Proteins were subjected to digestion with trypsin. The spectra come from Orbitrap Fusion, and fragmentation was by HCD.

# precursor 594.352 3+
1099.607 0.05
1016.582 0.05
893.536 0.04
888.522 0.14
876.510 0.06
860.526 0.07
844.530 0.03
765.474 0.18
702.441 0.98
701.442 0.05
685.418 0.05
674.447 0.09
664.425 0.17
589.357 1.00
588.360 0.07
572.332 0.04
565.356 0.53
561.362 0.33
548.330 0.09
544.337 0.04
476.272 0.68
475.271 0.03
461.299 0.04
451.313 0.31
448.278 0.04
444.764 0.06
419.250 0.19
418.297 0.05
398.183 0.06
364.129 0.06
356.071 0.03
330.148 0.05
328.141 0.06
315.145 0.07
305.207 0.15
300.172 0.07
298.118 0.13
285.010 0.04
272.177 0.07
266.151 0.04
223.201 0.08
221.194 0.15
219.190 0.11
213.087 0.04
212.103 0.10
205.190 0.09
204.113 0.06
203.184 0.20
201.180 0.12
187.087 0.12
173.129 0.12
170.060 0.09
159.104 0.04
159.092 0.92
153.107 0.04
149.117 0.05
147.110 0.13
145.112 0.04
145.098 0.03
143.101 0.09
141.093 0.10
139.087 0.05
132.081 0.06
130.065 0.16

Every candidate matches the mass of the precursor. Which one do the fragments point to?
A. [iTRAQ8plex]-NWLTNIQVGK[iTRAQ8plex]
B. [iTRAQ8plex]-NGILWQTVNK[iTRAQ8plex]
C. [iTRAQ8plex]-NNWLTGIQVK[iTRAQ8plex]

Answer: B
Number of matched b and y ions: 2 for A, 11 for B and 2 for C.

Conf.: high
Fragment assignments: 451.31 -> y1; 565.36 -> y2; 664.43 -> y3; 765.47 -> y4; 893.54 -> y5; 419.25 -> b1; 476.27 -> b2; 589.36 -> b3; 702.44 -> b4; 888.52 -> b5; 1016.58 -> b6; 548.33 -> y2-17; 876.51 -> y5-17; 572.33 -> b3-17; 685.42 -> b4-17; 1099.61 -> b7-18; 448.28 -> a2; 561.36 -> a3; 674.45 -> a4; 860.53 -> a5; 588.36 -> prec-18^3; 315.15 -> int(WQ); 159.09 -> imm. W